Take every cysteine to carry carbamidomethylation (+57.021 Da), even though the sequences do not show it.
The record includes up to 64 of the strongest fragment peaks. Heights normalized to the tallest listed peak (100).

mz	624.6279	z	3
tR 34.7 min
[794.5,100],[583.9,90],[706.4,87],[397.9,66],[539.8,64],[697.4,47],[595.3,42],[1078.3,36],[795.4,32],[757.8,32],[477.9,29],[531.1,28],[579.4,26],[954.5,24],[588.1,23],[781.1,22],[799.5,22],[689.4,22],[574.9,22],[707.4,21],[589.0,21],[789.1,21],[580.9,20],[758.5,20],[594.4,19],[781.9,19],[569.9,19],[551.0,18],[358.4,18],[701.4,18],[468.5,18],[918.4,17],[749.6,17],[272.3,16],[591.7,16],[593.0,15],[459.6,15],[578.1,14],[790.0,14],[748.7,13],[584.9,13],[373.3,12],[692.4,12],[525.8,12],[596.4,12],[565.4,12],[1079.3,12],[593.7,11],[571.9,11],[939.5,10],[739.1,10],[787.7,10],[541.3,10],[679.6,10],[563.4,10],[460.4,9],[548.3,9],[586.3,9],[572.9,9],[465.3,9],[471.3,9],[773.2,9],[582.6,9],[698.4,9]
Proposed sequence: AAHPSNQPDCPPELPNK (prob. 0.99)
Molecular formula: C79H122N24O27S | Theoretical neutral mass: 1870.8632 Da | Precursor mass error: -0.7 ppm | Intensity explained: 52% | Bond coverage: 6 of 16 | Source protein: Probable maleylacetoacetate isomerase 2 (GstZ2, Q9VHD2) | Position in protein: 211-227 | Protein's organism: Drosophila melanogaster | Neutral mass: 1870.862 Da | Order not fixed by the main ion series: A1-Q7, P8-D9, P12-E13, P15-K17
Peak assignments: 794.5: y7 | 583.9: y10 2+ | 706.4: b7 | 397.9: y7 2+ | 539.8: b10 2+ | 697.4: y6 | 1078.3: b10 | 795.4: y7 iso1 | 757.8: b14 2+ | 477.9: y8 2+ | 579.4: b11-H2O 2+ | 954.5: y8 | 707.4: b7 iso1 | 358.4: y3 | 701.4: b13 2+ | 918.4: b9 | 1079.3: b10 iso1 | 471.3: y4 | 698.4: y6 iso1

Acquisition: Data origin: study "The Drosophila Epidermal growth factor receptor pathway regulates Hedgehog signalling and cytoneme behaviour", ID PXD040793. The sample under study is from Drosophila melanogaster. Sample conditions: material: whole larvae; genotype: act-Gal4, Gal80ts > UAS-Ihog-RFP; treatment: RFP-Trap pull-down of Ihog-RFP; time: 18 h transgene expression; extract: RFP-Trap immunoprecipitate. Protease used: trypsin. MS instrument: LTQ Orbitrap Velos | fragmentation: CID. Expect fragment mass errors of up to 0.5 m/z.